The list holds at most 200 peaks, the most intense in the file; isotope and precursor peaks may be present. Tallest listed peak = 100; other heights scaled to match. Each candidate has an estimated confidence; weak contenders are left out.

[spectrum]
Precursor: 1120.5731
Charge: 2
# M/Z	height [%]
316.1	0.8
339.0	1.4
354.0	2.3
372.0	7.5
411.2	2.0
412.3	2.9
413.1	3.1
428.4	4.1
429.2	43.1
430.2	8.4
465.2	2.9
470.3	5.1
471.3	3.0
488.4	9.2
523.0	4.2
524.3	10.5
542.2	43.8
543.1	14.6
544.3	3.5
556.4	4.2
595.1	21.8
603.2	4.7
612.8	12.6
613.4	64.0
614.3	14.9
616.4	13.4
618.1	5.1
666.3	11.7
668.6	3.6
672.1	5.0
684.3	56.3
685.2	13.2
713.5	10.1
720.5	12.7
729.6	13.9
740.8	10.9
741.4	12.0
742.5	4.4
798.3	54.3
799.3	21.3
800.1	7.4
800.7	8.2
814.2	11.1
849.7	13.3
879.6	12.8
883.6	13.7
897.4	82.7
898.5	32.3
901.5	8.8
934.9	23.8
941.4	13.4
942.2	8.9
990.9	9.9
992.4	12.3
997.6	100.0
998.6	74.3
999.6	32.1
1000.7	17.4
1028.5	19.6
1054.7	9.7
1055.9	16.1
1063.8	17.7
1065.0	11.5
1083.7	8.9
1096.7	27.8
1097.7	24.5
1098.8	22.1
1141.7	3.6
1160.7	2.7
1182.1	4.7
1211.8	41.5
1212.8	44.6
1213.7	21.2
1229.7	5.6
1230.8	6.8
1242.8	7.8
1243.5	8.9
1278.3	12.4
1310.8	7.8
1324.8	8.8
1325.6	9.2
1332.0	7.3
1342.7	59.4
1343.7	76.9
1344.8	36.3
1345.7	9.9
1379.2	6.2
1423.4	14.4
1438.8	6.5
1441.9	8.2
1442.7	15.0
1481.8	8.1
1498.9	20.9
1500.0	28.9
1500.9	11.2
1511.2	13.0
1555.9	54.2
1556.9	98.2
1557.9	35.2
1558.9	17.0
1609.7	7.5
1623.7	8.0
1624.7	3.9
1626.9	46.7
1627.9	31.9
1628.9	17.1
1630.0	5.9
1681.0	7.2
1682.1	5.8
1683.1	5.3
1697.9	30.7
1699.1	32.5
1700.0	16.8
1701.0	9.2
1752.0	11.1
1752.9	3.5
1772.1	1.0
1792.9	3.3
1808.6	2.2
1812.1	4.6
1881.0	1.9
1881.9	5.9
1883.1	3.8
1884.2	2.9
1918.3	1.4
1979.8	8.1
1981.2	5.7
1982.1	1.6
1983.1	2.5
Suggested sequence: MEPSPAAGGLETTRLVSPRDR (99%)
Formula: C93H158N30O32S; Intensity explained: 30%; Cleavages seen: 10 of 20; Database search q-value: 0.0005; Protein: Probable proton-coupled zinc antiporter SLC30A3 (SLC30A3, Q99726); Position in protein: 1-21; Organism: Homo sapiens; Order taken from the database: M1-E2, P3-P5, L10-T12, R14-L15, V16-S17, P18-R21
Ion assignments:
mz,ion
729.6,y6
1442.7,y12
1500.0,y13
1556.9,y14
1627.9,y15
990.9,y19++
542.2,b5
613.4,b6
684.3,b7
741.4,b8
798.3,b9
1141.7,b12
1242.8,b13
1697.9,b17
428.4,y3-H2O
1481.8,y13-H2O
524.3,b5-H2O
595.1,b6-H2O
666.3,b7-H2O
543.1,b5 iso1
614.3,b6 iso1
685.2,b7 iso1
742.5,b8 iso1
799.3,b9 iso1
1500.9,y13 iso1
1557.9,y14 iso1
1628.9,y15 iso1

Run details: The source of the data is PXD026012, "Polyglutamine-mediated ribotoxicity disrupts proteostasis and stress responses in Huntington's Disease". Organisms in this study: Homo sapiens and Mus musculus. Conditions of this sample: method: CID, ion trap MS/MS peak list (MaxQuant). Peptides were produced with trypsin as the protease. Fragment masses are of low resolution, good to about 0.5 m/z.